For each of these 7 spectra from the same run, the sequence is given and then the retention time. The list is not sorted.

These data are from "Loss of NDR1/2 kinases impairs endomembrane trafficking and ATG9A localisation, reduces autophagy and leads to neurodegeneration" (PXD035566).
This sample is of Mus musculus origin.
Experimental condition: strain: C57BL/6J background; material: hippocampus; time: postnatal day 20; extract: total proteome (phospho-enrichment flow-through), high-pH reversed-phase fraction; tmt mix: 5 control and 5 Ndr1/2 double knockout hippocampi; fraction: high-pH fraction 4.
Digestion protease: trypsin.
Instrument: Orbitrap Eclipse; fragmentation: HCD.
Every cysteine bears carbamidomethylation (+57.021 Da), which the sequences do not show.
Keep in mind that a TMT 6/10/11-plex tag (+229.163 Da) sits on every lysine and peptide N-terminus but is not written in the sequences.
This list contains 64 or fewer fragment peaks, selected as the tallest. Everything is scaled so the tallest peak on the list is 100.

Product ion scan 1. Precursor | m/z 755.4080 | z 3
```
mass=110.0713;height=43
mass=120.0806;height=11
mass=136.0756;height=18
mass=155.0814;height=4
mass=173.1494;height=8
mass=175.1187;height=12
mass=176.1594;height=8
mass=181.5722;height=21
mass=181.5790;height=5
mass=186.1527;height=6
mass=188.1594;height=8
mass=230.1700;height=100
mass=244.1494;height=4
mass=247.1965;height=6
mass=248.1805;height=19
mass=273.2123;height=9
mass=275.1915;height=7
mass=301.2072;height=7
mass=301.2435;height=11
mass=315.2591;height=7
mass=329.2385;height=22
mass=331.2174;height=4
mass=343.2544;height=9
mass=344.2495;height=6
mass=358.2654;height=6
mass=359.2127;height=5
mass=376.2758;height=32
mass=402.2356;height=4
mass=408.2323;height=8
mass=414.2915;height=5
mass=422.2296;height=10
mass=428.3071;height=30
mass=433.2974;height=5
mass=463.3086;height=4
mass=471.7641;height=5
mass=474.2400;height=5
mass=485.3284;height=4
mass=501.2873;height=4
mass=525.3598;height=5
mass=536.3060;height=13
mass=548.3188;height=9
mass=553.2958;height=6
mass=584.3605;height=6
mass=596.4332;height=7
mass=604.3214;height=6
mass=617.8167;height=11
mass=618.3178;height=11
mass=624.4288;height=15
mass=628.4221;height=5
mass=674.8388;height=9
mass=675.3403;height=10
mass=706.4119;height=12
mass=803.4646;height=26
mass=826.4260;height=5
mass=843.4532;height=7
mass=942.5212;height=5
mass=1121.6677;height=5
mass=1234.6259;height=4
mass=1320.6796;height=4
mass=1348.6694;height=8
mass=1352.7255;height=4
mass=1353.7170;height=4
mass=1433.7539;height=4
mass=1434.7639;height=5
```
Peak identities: intact tag at 230.1700, y_1 at 376.2758, y_5 at 803.4646, imm Y at 136.0756, y_2 at 536.3060, y_4 at 706.4119, b_8 2+ isotope at 618.3178, b_8 2+ at 617.8167, b_5 2+ at 422.2296, b_9 2+ isotope at 675.3403, b_9 2+ at 674.8388, b_9 at 1348.6694, b_5 at 843.4532, b_7 2+ at 553.2958, y_1-H2O at 358.2654, b_6 2+ at 471.7641, b_6 at 942.5212, b_5-NH3 at 826.4260, a_9 at 1320.6796, b_8 at 1234.6259, y_5 2+ at 402.2356
Sequence: RQAEEVYENIPGLCK
Chance of being right: 99%
Eluted at 87.3 min

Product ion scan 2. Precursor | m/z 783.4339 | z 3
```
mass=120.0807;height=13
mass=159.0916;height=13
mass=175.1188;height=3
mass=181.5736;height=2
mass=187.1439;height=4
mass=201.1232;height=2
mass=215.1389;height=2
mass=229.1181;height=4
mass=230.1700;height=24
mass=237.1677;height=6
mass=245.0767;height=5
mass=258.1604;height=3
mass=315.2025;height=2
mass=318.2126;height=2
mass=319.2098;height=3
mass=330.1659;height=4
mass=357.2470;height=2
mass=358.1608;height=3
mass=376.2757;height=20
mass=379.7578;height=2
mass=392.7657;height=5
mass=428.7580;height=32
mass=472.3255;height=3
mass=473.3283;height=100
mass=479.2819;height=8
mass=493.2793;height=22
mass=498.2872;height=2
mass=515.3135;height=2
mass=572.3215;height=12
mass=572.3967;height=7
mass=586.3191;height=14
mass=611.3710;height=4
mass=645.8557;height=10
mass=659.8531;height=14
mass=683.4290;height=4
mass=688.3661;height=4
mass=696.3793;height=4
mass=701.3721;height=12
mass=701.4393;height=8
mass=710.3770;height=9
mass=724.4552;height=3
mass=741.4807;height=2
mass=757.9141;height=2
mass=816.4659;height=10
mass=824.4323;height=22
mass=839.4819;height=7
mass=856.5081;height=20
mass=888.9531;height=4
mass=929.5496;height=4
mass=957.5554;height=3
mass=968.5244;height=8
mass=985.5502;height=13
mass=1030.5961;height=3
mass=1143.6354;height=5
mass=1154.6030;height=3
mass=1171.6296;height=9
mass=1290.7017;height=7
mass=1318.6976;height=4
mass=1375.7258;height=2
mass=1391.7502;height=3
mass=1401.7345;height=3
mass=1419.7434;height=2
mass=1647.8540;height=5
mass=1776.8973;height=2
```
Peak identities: y_2 at 473.3283, b_5 2+ at 428.7580, intact tag at 230.1700, b_6 2+ at 493.2793, b_11 2+ at 824.4323, y_1 at 376.2757, b_5 at 856.5081, b_8 2+ at 659.8531, b_7 2+ at 586.3191, b_6 at 985.5502, imm W at 159.0916, imm F at 120.0807, b_9-H2O 2+ at 701.3721, y_5 at 816.4659, b_7 at 1171.6296, b_9 2+ at 710.3770, b_6-NH3 at 968.5244, y_4 at 701.4393, y_3 at 572.3967, b_5-NH3 at 839.4819, a_8 at 1290.7017, y_2 2+ at 237.1677, int. DE at 245.0767, b_11 at 1647.8540, a_7 at 1143.6354, y_6 at 929.5496, int. TL-CO at 187.1439, int. TLD at 330.1659, int. LD at 229.1181, b_8 at 1318.6976, y_4-H2O at 683.4290, b_12 2+ at 888.9531, b_3-NH3 at 611.3710, a_6 at 957.5554, a_9 at 1391.7502, y_7 at 1030.5961, b_7-NH3 at 1154.6030, b_4-NH3 at 724.4552, b_9-H2O at 1401.7345, b_2 2+ at 258.1604, int. LDE at 358.1608, int. TL at 215.1389, b_9 at 1419.7434, int. LD-CO at 201.1232, b_2-NH3 at 498.2872, b_12 at 1776.8973, b_10-H2O 2+ at 757.9141, b_2 at 515.3135, b_4 at 741.4807
Sequence: ERLLDEWFTLDEVPK
Chance of being right: 95%
Eluted at 139.7 min

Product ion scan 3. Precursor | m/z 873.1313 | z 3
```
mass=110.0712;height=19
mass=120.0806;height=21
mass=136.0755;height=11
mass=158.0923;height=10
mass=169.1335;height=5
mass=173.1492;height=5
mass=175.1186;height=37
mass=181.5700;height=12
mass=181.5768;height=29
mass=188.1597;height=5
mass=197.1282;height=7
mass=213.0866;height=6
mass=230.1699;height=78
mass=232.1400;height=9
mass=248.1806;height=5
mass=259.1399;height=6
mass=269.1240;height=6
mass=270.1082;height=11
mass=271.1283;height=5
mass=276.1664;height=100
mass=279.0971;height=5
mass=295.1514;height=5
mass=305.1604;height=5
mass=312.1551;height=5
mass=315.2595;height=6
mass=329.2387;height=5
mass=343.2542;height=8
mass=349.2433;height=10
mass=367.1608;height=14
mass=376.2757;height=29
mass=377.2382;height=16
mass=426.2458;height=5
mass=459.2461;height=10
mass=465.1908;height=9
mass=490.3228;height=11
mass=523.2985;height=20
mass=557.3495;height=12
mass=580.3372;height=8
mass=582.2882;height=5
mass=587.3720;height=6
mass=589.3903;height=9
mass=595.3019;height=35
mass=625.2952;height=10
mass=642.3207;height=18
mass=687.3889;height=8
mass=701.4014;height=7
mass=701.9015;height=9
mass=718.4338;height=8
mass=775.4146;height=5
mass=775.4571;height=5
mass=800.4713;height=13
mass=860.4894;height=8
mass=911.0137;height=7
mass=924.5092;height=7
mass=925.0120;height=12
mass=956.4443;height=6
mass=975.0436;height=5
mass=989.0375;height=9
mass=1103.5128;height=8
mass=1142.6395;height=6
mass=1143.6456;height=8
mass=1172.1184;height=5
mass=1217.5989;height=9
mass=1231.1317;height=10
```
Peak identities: y_2 at 276.1664, intact tag at 230.1699, y_1 at 175.1186, imm F at 120.0806, y_6 at 642.3207, b_1 at 377.2382, int. PPGD at 367.1608, b_14 2+ isotope at 925.0120, b_2 at 490.3228, int. PGD at 270.1082, a_1 at 349.2433, y_6-NH3 at 625.2952, y_1-NH3 at 158.0923, b_10 2+ isotope at 701.9015, b_3 at 589.3903, b_8-NH3 isotope at 1143.6456, b_4 at 718.4338, y_10 at 1103.5128, b_8 2+ at 580.3372, b_10 2+ at 701.4014, b_14 2+ at 924.5092, y_9 at 956.4443, b_8-NH3 at 1142.6395, y_2-NH3 at 259.1399, b_5 at 775.4571
Sequence: FIVEGLRDLELFGEQPPGDTR
Chance of being right: 99%
Eluted at 155.9 min

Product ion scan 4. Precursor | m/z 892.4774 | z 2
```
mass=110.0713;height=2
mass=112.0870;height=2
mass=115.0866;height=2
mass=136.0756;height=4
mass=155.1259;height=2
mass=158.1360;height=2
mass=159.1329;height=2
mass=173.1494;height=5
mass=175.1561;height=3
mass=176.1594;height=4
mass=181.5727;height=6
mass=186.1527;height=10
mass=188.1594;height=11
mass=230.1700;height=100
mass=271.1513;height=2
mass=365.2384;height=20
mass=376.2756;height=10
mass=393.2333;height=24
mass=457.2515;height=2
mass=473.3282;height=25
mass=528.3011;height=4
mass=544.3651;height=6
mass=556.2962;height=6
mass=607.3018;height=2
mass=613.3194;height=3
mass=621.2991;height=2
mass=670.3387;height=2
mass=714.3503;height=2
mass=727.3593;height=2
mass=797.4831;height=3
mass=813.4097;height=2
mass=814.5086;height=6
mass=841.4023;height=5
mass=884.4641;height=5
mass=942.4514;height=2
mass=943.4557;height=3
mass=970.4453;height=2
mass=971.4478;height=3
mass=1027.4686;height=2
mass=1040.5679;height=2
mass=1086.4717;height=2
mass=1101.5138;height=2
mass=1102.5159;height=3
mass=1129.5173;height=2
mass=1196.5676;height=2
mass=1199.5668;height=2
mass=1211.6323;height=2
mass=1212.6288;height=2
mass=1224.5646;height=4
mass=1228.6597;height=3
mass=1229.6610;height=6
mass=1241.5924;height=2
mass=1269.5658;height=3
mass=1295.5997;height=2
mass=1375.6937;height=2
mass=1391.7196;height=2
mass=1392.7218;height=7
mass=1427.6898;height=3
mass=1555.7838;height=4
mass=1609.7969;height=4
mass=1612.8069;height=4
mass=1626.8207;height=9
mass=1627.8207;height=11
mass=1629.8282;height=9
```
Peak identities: intact tag at 230.1700, y_2 at 473.3282, b_1 at 393.2333, a_1 at 365.2384, y_1 at 376.2756, y_6 at 814.5086, y_3 at 544.3651, b_2 at 556.2962, b_6 at 841.4023, imm Y at 136.0756, a_2 at 528.3011, b_3 at 613.3194, y_6-NH3 at 797.4831, y_11 at 1228.6597, y_12 at 1391.7196, b_4 at 670.3387, y_11-NH3 isotope at 1212.6288, imm R-NH3 at 112.0870, b_7 at 970.4453, a_6 at 813.4097, b_5 at 727.3593, y_11-NH3 at 1211.6323, int. GGR at 271.1513, b_8 at 1027.4686, a_7 at 942.4514, y_8-NH3 at 1040.5679
Sequence: YYGGGNEGGRAPK
Chance of being right: 99%
Eluted at 33.4 min

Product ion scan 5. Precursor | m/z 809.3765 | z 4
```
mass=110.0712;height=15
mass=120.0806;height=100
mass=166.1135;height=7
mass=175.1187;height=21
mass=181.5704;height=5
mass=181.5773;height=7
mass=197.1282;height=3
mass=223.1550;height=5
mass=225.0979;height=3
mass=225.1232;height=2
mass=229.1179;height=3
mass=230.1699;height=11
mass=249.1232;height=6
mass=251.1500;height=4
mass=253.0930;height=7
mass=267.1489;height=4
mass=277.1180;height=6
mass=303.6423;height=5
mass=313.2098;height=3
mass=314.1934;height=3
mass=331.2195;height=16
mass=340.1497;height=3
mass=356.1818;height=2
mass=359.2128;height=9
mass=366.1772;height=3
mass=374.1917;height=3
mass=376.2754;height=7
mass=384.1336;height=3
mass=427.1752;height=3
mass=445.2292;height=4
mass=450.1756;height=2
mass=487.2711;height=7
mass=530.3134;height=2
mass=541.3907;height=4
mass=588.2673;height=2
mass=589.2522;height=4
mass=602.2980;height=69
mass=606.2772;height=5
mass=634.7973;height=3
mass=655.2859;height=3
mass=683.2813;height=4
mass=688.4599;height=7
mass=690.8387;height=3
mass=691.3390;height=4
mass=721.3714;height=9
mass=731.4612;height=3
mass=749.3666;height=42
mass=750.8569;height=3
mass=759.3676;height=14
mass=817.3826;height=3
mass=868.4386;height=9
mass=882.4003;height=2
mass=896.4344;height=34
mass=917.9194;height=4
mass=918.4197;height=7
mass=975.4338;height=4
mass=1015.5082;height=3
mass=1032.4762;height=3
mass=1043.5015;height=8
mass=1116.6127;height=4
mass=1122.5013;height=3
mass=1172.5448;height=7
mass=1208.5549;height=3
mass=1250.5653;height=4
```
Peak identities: imm F at 120.0806, b_3 at 602.2980, b_4 at 749.3666, b_5 at 896.4344, y_1 at 175.1187, y_2 at 331.2195, imm H at 110.0712, y_12 2+ at 759.3676, intact tag at 230.1699, a_5 at 868.4386, b_1 at 359.2128, a_4 at 721.3714, b_6 at 1043.5015, b_2 at 487.2711, b_7 at 1172.5448, y_15 2+ isotope at 918.4197, y_2 2+ at 166.1135, int. DH at 253.0930, int. FE at 277.1180, int. FE-CO at 249.1232, y_4 at 606.2772, y_4 2+ at 303.6423, int. HL-CO at 223.1550, int. HL at 251.1500, y_16 2+ at 975.4338, y_10-NH3 at 1250.5653, y_11 2+ isotope at 691.3390, y_4-NH3 at 589.2522, y_15 2+ at 917.9194, int. LD at 229.1179, y_2-NH3 at 314.1934, y_12-NH3 2+ at 750.8569, a_6 at 1015.5082, int. MDH at 384.1336, int. DHL at 366.1772, y_2-H2O at 313.2098, y_11 2+ at 690.8387, int. DH-CO at 225.0979, y_9-NH3 at 1122.5013, y_4-H2O at 588.2673, y_14 2+ at 882.4003
Sequence: EQDFFFELDAMDHLQSFIADCDRR
Chance of being right: 99%
Eluted at 160.8 min

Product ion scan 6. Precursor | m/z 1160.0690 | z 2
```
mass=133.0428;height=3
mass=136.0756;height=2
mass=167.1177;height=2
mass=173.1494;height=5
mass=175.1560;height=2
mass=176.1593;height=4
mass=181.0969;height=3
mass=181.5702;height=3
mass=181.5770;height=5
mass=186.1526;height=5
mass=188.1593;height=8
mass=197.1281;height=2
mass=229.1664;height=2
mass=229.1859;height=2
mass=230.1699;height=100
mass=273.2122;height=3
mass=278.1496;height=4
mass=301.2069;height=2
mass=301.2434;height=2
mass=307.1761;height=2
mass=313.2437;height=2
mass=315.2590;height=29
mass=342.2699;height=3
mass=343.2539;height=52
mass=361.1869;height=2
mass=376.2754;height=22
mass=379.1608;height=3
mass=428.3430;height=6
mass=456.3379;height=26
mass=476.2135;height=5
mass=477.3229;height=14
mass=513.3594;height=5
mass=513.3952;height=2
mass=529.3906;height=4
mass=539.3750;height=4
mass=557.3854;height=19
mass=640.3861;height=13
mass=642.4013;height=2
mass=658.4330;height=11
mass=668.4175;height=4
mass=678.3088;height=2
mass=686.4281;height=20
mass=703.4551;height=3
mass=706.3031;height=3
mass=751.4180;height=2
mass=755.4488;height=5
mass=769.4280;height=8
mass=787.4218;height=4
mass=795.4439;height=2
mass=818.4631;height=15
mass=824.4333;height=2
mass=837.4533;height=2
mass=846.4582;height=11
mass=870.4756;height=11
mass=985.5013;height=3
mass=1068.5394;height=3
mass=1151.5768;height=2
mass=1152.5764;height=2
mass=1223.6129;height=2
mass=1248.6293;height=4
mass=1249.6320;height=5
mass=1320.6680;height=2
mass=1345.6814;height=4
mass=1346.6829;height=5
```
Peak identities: intact tag at 230.1699, b_1 at 343.2539, a_1 at 315.2590, b_2 at 456.3379, y_1 at 376.2754, b_4 at 686.4281, b_3 at 557.3854, a_5 at 818.4631, y_2 at 477.3229, y_3 at 640.3861, b_5 at 846.4582, y_5 at 870.4756, a_4 at 658.4330, y_4 at 769.4280, a_2 at 428.3430, b_3-H2O at 539.3750, a_3 at 529.3906, b_4-H2O at 668.4175, y_7-CH4SO at 1068.5394, imm C(cam) at 133.0428, y_6 at 985.5013, imm Y at 136.0756, y_4-H2O at 751.4180
Sequence: LLTECPPM[+15.9949]M[+15.9949]DTEYTK
Chance of being right: 99%
Eluted at 85.9 min

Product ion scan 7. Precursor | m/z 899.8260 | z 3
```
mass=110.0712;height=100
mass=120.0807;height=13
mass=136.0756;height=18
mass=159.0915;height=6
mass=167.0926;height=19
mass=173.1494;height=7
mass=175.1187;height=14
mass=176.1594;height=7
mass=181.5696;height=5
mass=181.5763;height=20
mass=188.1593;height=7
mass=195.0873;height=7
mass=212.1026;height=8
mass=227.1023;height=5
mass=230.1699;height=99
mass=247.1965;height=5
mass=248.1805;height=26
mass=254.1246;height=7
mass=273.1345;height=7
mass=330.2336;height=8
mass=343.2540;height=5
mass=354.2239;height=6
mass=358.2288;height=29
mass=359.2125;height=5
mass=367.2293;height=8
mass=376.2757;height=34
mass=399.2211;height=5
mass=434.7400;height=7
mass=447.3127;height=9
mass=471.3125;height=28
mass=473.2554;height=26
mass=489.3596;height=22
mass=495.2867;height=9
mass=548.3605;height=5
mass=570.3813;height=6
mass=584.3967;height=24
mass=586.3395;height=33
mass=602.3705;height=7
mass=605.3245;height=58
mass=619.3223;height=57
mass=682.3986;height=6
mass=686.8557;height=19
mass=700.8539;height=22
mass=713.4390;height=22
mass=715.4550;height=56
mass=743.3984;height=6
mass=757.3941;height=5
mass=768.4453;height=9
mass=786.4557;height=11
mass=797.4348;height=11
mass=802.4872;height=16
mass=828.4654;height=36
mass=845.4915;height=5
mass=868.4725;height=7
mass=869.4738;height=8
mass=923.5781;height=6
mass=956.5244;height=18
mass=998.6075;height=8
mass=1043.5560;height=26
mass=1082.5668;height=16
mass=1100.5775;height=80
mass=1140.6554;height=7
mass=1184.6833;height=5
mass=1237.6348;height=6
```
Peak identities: imm H at 110.0712, intact tag at 230.1699, b_8 at 1100.5775, b_9 2+ at 619.3223, y_4 at 715.4550, b_5 at 828.4654, b_1 at 358.2288, b_2 at 471.3125, b_7 at 1043.5560, b_3 at 584.3967, b_4 at 713.4390, b_10 2+ at 700.8539, y_2 at 489.3596, int. GH-CO at 167.0926, b_6 at 956.5244, imm Y at 136.0756, b_8-H2O at 1082.5668, y_5 at 802.4872, int. PSPEK at 768.4453, a_1 at 330.2336, y_7 at 998.6075, int. GH at 195.0873, imm W at 159.0915, b_9 at 1237.6348, y_8 at 1184.6833, int. PE at 227.1023, b_11 2+ at 757.3941
Sequence: QIIEDQSGHYIWVPSPEKL
Chance of being right: 99%
Eluted at 117.6 min